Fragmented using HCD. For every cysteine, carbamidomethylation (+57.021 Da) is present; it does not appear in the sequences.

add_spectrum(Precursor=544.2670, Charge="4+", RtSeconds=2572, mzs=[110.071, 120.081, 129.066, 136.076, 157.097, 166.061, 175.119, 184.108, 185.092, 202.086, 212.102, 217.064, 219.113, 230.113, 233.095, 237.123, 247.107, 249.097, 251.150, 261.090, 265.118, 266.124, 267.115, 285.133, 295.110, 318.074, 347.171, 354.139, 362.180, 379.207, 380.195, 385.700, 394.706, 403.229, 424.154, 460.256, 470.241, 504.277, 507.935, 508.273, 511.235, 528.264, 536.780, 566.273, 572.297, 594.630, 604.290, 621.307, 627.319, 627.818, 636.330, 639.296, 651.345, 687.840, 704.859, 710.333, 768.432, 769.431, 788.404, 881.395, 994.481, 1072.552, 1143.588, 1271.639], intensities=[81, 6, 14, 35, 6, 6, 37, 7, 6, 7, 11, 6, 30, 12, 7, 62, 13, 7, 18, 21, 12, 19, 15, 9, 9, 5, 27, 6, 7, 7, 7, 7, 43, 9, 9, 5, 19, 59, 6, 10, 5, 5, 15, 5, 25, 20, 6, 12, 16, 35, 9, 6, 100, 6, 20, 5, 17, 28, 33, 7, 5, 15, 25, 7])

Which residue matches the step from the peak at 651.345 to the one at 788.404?
A residue mass of 137.059, that of histidine (H), matches the observed gap of 137.059.

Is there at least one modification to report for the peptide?
None.

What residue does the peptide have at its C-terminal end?
Arginine, i.e. R.

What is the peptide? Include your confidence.
GATYMEIHQAGGGIHFTVER
Estimated probability: 99%

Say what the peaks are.
imm H 110.071
imm F 120.081
b2 129.066
imm Y 136.076
y1 175.119
b3-H2O 212.102
b3 230.113
internal ME-CO 233.095
internal TY-CO 237.123
internal TY-H2O 247.107
internal IH 251.150
internal ME 261.090
internal TY 265.118
internal HQ 266.124
internal YM-CO 267.115
internal HF 285.133
internal YM 295.110
internal EIH-H2O 362.180
internal IHQ 379.207
internal EIH 380.195
y6-H2O++ 385.700
y6++ 394.706
y3 403.229
internal YME 424.154
y13+++ 470.241
y4 504.277
y14+++ 507.935
y9++ 508.273
internal MEIH 511.235
y10-NH3++ 528.264
y10++ 536.780
y11++ 572.297
y16+++ 594.630
y12-H2O++ 627.319
y12-NH3++ 627.818
y12++ 636.330
y5 651.345
y13++ 704.859
y6 788.404
y10 1072.552
y11 1143.588
y12 1271.639

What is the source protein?
Probable imidazolonepropionase (AMDHD1, Q96NU7), residues 106 to 125.

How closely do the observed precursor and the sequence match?
Calculated m/z: 544.2666; error: +0.7 ppm.

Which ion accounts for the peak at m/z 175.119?
m/z 175.119 is due to y1, that is, the last residue (R), charge 1+.

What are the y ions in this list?
y1, y3, y4, y5, y6, y9, y10, y11, y12, y13, y14 and y16.